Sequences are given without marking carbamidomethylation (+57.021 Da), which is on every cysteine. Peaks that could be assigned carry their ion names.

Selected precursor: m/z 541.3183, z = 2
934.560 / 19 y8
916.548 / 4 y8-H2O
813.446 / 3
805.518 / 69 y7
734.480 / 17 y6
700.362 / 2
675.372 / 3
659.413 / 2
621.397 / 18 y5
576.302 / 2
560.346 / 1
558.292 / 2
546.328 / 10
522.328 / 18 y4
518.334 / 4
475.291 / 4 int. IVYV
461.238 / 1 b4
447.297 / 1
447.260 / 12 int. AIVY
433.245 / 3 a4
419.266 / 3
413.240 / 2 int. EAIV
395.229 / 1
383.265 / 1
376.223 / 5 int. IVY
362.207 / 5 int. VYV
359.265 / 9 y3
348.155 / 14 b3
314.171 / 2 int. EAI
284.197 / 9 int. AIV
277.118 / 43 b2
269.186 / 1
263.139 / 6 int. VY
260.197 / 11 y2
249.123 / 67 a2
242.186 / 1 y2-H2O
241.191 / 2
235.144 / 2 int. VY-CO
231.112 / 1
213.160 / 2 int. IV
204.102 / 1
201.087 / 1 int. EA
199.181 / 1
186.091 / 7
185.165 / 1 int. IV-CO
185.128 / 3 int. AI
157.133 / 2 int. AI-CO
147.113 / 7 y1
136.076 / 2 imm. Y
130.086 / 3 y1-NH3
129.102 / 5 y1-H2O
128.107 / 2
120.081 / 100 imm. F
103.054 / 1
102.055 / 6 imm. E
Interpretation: FEAIVYVLK
Chance of being right: 50%
Also possible: FEALVYVLK, probability 50%
Mass alone cannot separate the I and L versions.
Observed mass: 1080.622 Da

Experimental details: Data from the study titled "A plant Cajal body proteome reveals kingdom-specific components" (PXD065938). Sample origin: Nicotiana benthamiana. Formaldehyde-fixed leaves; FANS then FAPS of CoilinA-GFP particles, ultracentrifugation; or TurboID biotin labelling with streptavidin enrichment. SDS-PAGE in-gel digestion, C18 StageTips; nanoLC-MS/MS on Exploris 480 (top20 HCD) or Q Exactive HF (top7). The sample: material: leaf nuclear fractions and isolated Cajal bodies; extract: fluorescence-activated sorted nuclei and particles, crosslink reversed; method: label-free, Orbitrap Exploris 480, top20 HCD; pooled peak list. Enzymatic digestion was performed using trypsin. Fragments with a clear isotope pattern were recalculated as singly charged ions.